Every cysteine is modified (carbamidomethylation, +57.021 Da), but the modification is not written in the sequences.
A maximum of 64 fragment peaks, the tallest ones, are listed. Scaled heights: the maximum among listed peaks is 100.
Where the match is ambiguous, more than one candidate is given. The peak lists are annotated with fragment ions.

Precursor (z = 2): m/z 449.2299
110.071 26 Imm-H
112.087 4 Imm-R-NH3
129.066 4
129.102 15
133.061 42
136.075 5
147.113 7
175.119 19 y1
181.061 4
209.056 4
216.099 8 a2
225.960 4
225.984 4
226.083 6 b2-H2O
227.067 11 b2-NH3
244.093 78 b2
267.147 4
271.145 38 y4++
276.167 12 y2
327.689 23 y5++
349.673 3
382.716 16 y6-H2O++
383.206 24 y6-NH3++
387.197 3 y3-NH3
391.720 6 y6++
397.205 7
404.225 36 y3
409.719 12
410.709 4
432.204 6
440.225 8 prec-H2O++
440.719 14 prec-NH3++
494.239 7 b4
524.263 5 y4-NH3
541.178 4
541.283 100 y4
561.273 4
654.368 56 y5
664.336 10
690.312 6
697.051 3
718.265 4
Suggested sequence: DQIHQTR (0.99)
Modified residues: none | Calculated monoisotopic mass: 896.4464 Da | Mass error: -1.3 ppm | Intensity explained: 76% | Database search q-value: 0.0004

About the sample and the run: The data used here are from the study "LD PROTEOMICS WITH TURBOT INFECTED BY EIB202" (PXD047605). The origin of the sample is Scophthalmus maximus. Digest: trypsin. Instrument: Q Exactive HF; fragmentation: HCD.